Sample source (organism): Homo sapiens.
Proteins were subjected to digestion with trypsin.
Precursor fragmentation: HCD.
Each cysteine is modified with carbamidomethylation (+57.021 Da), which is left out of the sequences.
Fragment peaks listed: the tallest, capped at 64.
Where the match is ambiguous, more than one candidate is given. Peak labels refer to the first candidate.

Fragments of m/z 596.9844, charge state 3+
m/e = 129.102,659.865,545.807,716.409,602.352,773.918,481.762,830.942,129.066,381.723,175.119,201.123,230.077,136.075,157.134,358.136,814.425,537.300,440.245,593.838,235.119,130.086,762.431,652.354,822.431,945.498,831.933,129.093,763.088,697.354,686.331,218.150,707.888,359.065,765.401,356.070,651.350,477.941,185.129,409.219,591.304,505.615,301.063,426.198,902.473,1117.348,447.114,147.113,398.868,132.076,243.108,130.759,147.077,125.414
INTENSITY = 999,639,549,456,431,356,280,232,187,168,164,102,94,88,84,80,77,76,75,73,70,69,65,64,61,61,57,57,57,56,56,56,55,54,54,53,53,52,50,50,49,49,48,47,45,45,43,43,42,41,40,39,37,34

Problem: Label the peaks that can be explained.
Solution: 175.119 y1 +R; 762.431 y6; 381.723 y6++; 481.762 y8++ +AE; 545.807 y9++ +K; 602.352 y10++ +I; 659.865 y11++ +D; 716.409 y12++ +L; 773.918 y13++ +D; 830.942 y14++ +N; 129.066 b2 +GA; 243.108 b3 +N; 358.136 b4 +D; 945.498 y8-NH3; 537.300 y9-NH3++; 593.838 y10-NH3++; 651.350 y11-NH3++; 707.888 y12-NH3++; 765.401 y13-NH3++; 822.431 y14-NH3++; 591.304 p-NH3+++; 230.077 int(ND)

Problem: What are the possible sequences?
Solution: GANDLDIKAEGNIRFR (99%)

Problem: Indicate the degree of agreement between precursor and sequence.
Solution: theoretical_mz=596.9832; error=+2.0 ppm.

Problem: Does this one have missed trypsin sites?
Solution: Yes: after K8 and R14 (2 in all).